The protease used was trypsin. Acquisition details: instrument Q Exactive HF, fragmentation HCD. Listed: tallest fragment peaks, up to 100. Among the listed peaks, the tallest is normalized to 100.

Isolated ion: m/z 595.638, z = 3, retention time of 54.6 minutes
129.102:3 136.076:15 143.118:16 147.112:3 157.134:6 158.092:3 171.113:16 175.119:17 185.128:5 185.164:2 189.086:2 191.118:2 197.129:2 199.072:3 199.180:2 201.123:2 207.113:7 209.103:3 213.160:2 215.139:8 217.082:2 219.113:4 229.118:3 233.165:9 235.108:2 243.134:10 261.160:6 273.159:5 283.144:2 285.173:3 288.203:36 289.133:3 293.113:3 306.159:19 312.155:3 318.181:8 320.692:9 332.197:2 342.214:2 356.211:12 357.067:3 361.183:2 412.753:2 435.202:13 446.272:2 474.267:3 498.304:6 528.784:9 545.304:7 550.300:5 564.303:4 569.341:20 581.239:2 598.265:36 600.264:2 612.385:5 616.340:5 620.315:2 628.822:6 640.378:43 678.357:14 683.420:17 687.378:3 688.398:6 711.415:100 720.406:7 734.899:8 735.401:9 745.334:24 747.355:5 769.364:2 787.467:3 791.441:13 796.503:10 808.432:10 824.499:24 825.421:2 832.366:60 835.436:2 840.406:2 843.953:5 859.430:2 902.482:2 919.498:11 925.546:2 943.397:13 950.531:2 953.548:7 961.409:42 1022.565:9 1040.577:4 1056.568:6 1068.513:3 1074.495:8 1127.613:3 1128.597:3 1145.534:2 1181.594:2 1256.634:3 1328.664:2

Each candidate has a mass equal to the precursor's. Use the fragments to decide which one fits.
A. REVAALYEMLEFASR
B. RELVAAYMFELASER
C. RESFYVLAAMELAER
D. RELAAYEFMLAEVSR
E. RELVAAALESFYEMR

Which one? E, RELVAAALESFYEMR. Matches among the b and y ions: 4 for A, 7 for B, 1 for C, 1 for D and 20 for E.

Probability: 99%
Ion assignments:
m/z 711.415: b7
m/z 832.366: y6
m/z 640.378: b6
m/z 961.409: y7
m/z 598.265: y4
m/z 745.334: y5
m/z 824.499: b8
m/z 569.341: b5
m/z 306.159: y2
m/z 683.420: a7
m/z 175.119: y1
m/z 136.076: immonium Y
m/z 943.397: y7-18
m/z 435.202: y3
m/z 356.211: b7^2+
m/z 243.134: int(EL)
m/z 796.503: a8
m/z 320.692: b6^2+
m/z 1022.565: b10-18
m/z 1074.495: y8
m/z 215.139: int(EL-28)
m/z 953.548: b9
m/z 207.113: int(SF-28)
m/z 157.134: int(AL-28)
m/z 498.304: b4
m/z 612.385: a6
m/z 185.128: int(AL)
m/z 1040.577: b10
m/z 285.173: b5^2+
m/z 199.072: int(ES-18)
m/z 289.133: y2-17
m/z 293.113: int(YE)
m/z 158.092: y1-17
m/z 925.546: a9
m/z 217.082: int(ES)
m/z 412.753: b8^2+
m/z 185.164: int(LV-28)
m/z 1145.534: y9
m/z 189.086: int(ES-28)
m/z 235.108: int(SF)
m/z 581.239: y4-17
m/z 213.160: int(LV)
m/z 191.118: b3-18^2+
Likely interfering peptide: VAFLVEAHQAGIFDIR, charge 3, m/z 595.99; its peaks: b2 171.113, y2 288.203, b3 318.181, y4 550.300, y6 720.406, y7 791.441, y8 919.498, y11 1256.634